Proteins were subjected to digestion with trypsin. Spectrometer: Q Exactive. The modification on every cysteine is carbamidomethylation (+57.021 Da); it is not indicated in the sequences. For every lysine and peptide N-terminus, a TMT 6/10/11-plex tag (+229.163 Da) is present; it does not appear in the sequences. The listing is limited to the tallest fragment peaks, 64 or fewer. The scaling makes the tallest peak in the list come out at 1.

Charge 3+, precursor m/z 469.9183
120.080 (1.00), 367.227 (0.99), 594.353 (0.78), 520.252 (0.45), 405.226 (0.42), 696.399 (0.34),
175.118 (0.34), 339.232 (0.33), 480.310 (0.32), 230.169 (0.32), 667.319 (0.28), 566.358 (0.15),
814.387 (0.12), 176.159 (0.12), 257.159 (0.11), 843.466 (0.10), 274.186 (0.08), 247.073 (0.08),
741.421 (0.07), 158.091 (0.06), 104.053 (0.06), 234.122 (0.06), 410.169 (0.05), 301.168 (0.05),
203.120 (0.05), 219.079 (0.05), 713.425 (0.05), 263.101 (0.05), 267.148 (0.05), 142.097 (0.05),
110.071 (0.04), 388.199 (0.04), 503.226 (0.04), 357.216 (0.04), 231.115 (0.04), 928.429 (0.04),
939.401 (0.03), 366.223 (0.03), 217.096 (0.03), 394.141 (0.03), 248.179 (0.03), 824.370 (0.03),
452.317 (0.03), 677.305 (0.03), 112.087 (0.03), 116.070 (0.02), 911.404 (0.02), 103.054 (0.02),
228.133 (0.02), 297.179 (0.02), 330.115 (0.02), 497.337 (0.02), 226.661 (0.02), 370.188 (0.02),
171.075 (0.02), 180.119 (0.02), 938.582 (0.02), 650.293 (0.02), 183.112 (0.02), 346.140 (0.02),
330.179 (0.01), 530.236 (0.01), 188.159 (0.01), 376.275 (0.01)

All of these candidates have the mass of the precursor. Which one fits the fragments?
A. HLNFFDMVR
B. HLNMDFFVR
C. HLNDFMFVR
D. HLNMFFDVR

Answer: A
For the b and y ions, the match counts are 11 for A, 7 for B, 7 for C and 7 for D.

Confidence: 99%
Annotated peaks: 104.05 M immonium; 110.07 H immonium; 112.09 R-NH3 immonium; 120.08 F immonium; 158.09 y1-NH3; 175.12 y1; 203.12 MV-CO internal; 219.08 DM-CO internal; 228.13 LN internal; 230.17 intact tag; 231.12 MV internal; 247.07 DM internal; 257.16 y2-NH3; 263.10 FD internal; 274.19 y2; 339.23 a1; 346.14 DMV internal; 367.23 b1; 388.20 y3-NH3; 394.14 FDM internal; 405.23 y3; 410.17 FFD internal; 452.32 a2; 480.31 b2; 503.23 y4-NH3; 520.25 y4; 566.36 a3; 594.35 b3; 650.29 y5-NH3; 667.32 y5; 713.43 a4; 741.42 b4; 814.39 y6; 911.40 y7-NH3; 928.43 y7